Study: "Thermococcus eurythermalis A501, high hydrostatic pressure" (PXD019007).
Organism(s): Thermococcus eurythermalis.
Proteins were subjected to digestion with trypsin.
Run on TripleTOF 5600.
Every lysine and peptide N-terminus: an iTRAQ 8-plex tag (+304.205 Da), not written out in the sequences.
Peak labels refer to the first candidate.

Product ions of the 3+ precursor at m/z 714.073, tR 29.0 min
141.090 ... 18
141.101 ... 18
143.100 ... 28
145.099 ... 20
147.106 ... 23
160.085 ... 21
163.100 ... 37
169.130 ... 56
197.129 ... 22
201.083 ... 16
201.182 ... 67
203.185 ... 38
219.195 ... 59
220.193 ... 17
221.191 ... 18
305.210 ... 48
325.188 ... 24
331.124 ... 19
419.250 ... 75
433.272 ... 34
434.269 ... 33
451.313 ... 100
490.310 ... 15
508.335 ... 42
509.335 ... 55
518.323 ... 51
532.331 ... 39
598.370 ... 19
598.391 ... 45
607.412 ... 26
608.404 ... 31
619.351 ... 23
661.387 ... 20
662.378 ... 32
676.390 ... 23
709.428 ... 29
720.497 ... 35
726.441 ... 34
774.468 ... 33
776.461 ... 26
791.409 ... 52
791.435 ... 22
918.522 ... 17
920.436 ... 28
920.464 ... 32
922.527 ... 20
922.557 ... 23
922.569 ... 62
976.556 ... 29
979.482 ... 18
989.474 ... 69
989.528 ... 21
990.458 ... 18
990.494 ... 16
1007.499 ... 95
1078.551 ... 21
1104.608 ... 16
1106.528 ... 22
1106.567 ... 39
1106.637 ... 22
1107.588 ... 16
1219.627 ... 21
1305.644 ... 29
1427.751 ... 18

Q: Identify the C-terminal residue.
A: Lysine, i.e. K.

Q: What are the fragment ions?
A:
mz,ion
305.210,intact tag
325.188,internal PVQ
331.124,internal NES
419.250,b1
451.313,y1
518.323,b2
598.391,y2
676.390,b4
709.428,y3-NH3
726.441,y3
922.569,y5
989.474,b7-NH3

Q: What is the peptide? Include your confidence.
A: NVTGNESVIPVQFK
Reliability: very high, 99%